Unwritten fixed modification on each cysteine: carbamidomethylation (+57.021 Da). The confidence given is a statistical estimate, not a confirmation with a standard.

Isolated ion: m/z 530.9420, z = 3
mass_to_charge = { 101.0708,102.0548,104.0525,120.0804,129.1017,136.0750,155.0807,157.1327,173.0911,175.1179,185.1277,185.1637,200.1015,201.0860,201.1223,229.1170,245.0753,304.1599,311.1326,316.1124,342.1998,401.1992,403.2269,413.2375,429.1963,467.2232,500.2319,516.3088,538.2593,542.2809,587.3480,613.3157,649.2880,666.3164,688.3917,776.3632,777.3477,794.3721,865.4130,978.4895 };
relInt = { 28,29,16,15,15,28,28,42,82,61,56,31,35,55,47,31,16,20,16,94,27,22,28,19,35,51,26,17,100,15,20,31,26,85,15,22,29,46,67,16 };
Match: AEDIIAIAQQAYER
Conf.: firm, 99%
Mods: none; Molecular formula: C69H111N19O24; Monoisotopic mass: 1589.8049 Da; Bond coverage: 12 of 13; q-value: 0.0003; Order taken from the database: A1-E2
Marked peaks: 175.12 (y1) | 304.16 (y2) | 467.22 (y3) | 538.26 (y4) | 666.32 (y5) | 794.37 (y6) | 865.41 (y7) | 978.49 (y8) | 201.09 (b2) | 316.11 (b3) | 429.20 (b4) | 542.28 (b5) | 613.32 (b6) | 649.29 (y5-NH3) | 776.36 (y6-H2O) | 777.35 (y6-NH3) | 173.09 (a2) | 401.20 (a4) | 157.13 (internal IA-CO) | 185.13 (internal IA) | 200.10 (internal AQ) | 201.12 (internal DI-CO) | 229.12 (internal DI) | 245.08 (internal ED) | 342.20 (internal DII) | 413.24 (internal DIIA) | 101.07 (immonium Q) | 102.05 (immonium E) | 136.08 (immonium Y)

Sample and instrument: The protease used was trypsin. The experiment used Q Exactive as its mass spectrometer. The peak lists were processed by MaxQuant, which moves fragments of known charge to their 1+ m/z.